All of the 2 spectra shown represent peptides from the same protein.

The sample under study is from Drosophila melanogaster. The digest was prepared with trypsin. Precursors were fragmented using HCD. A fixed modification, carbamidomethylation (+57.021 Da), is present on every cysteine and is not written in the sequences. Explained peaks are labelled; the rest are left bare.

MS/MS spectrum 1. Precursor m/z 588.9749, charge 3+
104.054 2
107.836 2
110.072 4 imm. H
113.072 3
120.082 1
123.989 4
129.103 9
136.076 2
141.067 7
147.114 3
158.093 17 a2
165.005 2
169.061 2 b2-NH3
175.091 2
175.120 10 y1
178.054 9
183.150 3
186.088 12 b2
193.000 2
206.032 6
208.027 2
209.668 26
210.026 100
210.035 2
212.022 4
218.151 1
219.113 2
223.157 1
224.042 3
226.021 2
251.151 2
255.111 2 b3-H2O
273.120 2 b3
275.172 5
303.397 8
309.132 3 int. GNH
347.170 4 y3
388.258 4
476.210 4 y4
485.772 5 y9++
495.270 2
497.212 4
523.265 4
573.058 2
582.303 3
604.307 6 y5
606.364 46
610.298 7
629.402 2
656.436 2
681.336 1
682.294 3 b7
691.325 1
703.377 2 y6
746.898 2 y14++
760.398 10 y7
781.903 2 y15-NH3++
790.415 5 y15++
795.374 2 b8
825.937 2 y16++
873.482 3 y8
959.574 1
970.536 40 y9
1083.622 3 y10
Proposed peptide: NASTGNHIPIGVKEGDR
Chance of being right: 0.99

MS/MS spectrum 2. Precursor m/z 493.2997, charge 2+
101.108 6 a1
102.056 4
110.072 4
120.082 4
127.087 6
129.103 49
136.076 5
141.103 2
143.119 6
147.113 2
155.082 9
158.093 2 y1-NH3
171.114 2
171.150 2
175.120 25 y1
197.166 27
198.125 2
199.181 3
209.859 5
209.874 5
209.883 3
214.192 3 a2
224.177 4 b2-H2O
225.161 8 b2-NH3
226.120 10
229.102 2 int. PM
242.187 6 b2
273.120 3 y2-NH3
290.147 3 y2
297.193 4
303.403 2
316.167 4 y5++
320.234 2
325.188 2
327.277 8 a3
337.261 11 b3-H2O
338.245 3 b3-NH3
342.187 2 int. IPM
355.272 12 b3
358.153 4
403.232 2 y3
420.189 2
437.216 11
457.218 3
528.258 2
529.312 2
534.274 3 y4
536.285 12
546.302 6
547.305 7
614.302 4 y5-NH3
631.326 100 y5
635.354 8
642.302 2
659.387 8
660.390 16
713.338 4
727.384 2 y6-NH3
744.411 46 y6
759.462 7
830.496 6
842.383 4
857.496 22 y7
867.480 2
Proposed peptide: KIIPMLDR
Chance of being right: 0.99
Probably mixed in: YGHVANAEVVFDR/3 at m/z 492.91, with b3 = 358.153 | y3 = 437.216 | b4 = 457.218 | b5 = 528.258 | y4 = 536.285 | y5 = 635.354 | b6 = 642.302 | b7 = 713.338 | b8 = 842.383

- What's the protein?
  10 kDa heat shock protein, mitochondrial (Dmel\CG11267, Q9VU35).

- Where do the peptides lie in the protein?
  KIIPMLDR (7-14), NASTGNHIPIGVKEGDR (54-70).

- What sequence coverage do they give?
  The peptides cover 25 of the 103 residues, i.e. 24%.